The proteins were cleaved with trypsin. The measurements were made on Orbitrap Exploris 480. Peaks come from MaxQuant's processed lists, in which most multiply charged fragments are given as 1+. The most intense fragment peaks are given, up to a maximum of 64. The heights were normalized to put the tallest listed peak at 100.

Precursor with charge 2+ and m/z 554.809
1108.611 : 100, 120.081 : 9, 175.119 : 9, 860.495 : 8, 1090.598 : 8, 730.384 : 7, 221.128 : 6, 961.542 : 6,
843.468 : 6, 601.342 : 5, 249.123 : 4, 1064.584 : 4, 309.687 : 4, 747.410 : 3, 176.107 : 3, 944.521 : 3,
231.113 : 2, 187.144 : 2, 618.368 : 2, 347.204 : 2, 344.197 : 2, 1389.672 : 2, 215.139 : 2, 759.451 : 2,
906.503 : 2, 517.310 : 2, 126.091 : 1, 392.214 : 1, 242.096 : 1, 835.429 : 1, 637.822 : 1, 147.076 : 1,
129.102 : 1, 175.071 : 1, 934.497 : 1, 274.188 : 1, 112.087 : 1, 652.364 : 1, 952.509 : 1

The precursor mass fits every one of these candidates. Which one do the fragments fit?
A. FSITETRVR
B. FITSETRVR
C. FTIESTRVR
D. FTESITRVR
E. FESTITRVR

Option C: FTIESTRVR. Matched b and y ions per candidate: 5 for A, 6 for B, 10 for C, 7 for D and 5 for E.

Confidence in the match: confident
What each peak is:
1108.611 → precursor+
120.081 → Imm-F
175.119 → y1+
860.495 → y7+
730.384 → y6-NH3+
221.128 → a2+
961.542 → y8+
843.468 → y7-NH3+
601.342 → y5-NH3+
249.123 → b2+
309.687 → y5++
747.410 → y6+
944.521 → y8-NH3+
231.113 → b2-H2O+
618.368 → y5+
344.197 → b3-H2O+
906.503 → a8+
835.429 → b7+
934.497 → b8+
274.188 → y2+
112.087 → Imm-R-NH3